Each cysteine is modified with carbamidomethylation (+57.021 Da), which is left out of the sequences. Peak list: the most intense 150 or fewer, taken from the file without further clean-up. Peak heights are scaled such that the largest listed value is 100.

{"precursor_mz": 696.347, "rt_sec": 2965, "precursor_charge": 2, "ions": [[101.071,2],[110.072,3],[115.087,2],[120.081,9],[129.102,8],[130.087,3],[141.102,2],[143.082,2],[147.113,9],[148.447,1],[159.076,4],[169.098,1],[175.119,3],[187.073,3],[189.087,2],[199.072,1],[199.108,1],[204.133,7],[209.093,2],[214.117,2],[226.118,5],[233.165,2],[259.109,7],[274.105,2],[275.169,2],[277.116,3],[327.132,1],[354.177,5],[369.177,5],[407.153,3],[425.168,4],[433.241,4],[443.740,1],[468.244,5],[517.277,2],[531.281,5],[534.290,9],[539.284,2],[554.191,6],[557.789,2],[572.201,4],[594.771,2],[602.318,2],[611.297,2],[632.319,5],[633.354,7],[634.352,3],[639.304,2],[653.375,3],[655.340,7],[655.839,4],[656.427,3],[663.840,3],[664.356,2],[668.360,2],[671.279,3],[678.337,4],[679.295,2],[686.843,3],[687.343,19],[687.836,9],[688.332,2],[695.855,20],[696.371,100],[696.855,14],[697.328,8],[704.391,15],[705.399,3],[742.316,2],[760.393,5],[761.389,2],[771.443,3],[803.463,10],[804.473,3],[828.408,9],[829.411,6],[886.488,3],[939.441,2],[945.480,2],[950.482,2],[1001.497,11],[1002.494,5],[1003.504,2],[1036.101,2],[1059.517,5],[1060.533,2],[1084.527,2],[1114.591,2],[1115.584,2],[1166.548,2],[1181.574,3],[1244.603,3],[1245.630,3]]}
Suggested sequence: QPDTM(ox)VAVTGTAGK
Match confidence: very strong
Other possibilities: none
Modifications: oxidation on M5
Calculated monoisotopic mass: 1390.6762 Da
Bonds covered: 11 of 13
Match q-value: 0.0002
Stretches of unproven order: D3-T4, G10-T11
Assigned peaks:
101.071 a1
129.102 y1-H2O
130.087 y1-NH3
147.113 y1
159.076 int. TG
204.133 y2
209.093 b2-NH3
226.118 b2
275.169 y3
425.168 b4-NH3
433.241 y5
517.277 y11-H2O²⁺
534.290 y6
572.201 b5-NH3
632.319 y13²⁺
633.354 y7
634.352 y7 13C
671.279 b6-NH3
687.343 prec-H2O²⁺
687.836 prec-NH3²⁺
688.332 prec-NH3²⁺ 13C
704.391 y8
705.399 y8 13C
742.316 b7-NH3
803.463 y9
804.473 y9 13C
950.482 y10
1166.548 y12
1181.574 b13-CH4SO
1245.630 y13-H2O

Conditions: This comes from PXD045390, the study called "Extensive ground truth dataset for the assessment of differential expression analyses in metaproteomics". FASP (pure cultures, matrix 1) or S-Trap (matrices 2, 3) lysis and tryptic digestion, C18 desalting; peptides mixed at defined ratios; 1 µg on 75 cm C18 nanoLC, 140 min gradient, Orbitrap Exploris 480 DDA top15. Enzymatic digestion was performed using trypsin. Fragmentation by HCD; spectra measured on Orbitrap Exploris 480.